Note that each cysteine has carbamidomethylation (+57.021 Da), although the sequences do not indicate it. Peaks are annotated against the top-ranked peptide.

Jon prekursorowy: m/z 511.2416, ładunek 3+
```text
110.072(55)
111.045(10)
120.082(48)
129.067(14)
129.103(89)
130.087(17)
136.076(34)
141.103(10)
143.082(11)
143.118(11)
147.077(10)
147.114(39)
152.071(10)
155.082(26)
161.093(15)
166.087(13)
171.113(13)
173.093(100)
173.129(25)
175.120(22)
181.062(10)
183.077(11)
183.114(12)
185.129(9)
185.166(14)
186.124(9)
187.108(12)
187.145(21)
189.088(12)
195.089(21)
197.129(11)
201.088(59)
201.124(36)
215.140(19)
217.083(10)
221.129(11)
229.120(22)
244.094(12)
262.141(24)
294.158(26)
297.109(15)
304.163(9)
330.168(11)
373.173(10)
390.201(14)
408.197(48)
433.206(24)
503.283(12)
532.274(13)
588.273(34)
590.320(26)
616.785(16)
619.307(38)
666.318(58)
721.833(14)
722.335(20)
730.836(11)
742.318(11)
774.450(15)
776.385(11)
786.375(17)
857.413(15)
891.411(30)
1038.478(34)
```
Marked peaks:
* 110.07 = immonium H
* 120.08 = immonium F
* 129.10 = y1-H2O
* 130.09 = y1-NH3
* 147.11 = y1
* 173.09 = a2
* 173.13 = internal SL-CO
* 183.08 = b2-H2O
* 183.11 = internal SL-H2O
* 195.09 = internal GH
* 201.09 = b2
* 201.12 = internal SL
* 229.12 = internal EV
* 244.09 = internal QD
* 262.14 = y2
* 294.16 = internal VGH
* 373.17 = y3-NH3
* 390.20 = y3
* 503.28 = y4
* 588.27 = y10++
* 590.32 = y5
* 616.79 = y11++
* 666.32 = y12++
* 721.83 = y13-H2O++
* 722.34 = y13-H2O++ isotope
* 730.84 = y13++
* 776.39 = y7
* 891.41 = y8
* 1038.48 = y9
Match: AEVGHFDADSLQDK, 99%
Elemental formula: C65H98N18O25 | Calculated monoisotopic mass: 1530.6951 Da | Mass error: +5.2 ppm | Explained intensity: 62% | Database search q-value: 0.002 | Precursor neutral mass: 1530.703 Da | Termini: one end was not made by the enzyme | Residues whose order the peaks leave open: A8-D9

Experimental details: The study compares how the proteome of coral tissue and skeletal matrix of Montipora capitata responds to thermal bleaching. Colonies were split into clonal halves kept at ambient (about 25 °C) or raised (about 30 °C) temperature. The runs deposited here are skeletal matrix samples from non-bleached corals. Experimental condition: organism: Montipora capitata; material: skeletal matrix; treatment: non-bleached. Protein cleavage by trypsin. Instrument: Q Exactive (fragmentation by HCD).